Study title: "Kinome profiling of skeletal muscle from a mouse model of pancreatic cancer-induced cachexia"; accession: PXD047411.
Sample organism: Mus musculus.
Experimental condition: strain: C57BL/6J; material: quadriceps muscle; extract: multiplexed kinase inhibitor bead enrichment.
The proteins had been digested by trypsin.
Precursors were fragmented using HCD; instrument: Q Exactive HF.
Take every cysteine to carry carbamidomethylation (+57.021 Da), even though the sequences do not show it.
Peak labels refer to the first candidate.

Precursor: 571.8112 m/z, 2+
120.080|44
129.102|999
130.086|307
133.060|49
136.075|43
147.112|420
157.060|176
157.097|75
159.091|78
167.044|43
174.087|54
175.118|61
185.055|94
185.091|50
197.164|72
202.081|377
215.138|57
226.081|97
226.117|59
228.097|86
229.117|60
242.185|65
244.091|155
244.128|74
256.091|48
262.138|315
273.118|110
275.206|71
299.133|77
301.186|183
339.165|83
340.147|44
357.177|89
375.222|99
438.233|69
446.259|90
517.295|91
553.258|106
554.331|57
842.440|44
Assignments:
147.112 → y1 +K
301.186 → y3 +PG
554.331 → y6 +PGV
185.091 → b2 +SP
842.440 → b8
129.102 → y1-H2O
130.086 → y1-NH3
157.097 → a2
120.080 → Imm-F
Possible peptides:
- SPFEKPGVPGK (60%)
Neutral mass: 1141.608 Da